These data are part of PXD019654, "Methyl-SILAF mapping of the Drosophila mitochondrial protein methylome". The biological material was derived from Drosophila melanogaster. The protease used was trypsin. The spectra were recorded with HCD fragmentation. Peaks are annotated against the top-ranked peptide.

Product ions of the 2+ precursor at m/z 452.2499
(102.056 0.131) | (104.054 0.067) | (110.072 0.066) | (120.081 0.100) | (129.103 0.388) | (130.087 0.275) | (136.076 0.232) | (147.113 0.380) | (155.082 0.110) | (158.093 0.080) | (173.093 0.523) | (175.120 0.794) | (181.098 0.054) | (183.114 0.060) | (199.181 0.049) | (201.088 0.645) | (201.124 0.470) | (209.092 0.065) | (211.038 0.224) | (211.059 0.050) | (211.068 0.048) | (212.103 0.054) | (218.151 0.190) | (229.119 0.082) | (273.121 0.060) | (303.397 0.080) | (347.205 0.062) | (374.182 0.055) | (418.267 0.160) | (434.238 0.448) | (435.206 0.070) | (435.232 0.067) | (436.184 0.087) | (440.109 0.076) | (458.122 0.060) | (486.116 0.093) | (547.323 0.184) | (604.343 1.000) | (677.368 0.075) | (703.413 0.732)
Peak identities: 604.34: y6, 175.12: y1, 703.41: y7, 201.09: b2, 173.09: a2, 201.12: int IS, 434.24: y4, 547.32: y5, 102.06: immonium E, 229.12: int EV, 158.09: y1-NH3, 347.21: y3, 183.11: int IS-H2O
Top hit: AEVGISTAR (prob. 99%)
Modifications: none; Chemical formula: C37H66N12O14; Intensity explained: 62%; Backbone bonds with an ion: 6 of 8; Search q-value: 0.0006; Organism: Drosophila melanogaster; Observed mass: 902.485 Da; Termini: one end was not made by the enzyme